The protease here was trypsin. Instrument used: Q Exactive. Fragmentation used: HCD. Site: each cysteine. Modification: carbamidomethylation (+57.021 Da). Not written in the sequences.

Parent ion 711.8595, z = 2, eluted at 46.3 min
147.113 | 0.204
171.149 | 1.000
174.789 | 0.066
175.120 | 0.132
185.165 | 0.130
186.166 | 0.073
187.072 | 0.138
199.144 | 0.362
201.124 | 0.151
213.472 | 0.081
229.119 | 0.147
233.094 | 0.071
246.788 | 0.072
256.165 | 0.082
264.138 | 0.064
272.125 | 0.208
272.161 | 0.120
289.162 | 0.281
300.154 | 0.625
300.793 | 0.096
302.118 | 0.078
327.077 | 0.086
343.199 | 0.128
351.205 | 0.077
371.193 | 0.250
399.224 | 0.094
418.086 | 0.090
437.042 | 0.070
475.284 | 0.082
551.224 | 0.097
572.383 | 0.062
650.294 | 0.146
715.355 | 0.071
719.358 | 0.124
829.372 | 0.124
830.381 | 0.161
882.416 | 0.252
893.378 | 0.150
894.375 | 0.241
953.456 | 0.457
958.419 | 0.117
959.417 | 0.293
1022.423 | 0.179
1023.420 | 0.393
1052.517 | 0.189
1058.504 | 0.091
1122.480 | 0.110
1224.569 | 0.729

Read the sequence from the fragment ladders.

Precursor m/z 711.8595, charge 2+, neutral mass 1421.704 Da.

y series | from C-terminus | start H2O + H+ (19.018):
y1 147.113: +128.095 = K
y? 475.284: +328.171 = an unresolved gap
y? 719.358: +244.074 = a gap that could be D + E, or M(+15.99) + P
y? 882.416: +163.058 = Y
y? 953.456: +71.040 = A
y? 1052.517: +99.061 = V
y? 1224.569: +172.052 = a gap that could be D + G
How far from the last y ion to MH+? 198.14 = maybe V + V

The b-ion series, read from the N-terminus, with a start of 1.007 (one proton):
b2 199.144: +198.137 = maybe V + V
b3 256.165: +57.021 = G
b4 371.193: +115.028 = D

Together the steps give {198.137}GDVAY{244.074}{328.171}K, with each open stretch written as its mass.

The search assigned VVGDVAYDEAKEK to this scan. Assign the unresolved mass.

198.137: VV, 198.137 by calculation
244.074: DE, 244.070 by calculation
328.171: AKE, 328.175 by calculation
The peptide's calculated mass is 1421.704 Da.

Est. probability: 99%
Fragment assignments: 147.113: y1 | 171.149: a2 | 199.144: b2 | 256.165: b3 | 272.125: internal-VGD | 343.199: a4 | 371.193: b4 | 475.284: y4 | 719.358: y6 | 882.416: y7 | 953.456: y8 | 1052.517: y9 | 1224.569: y11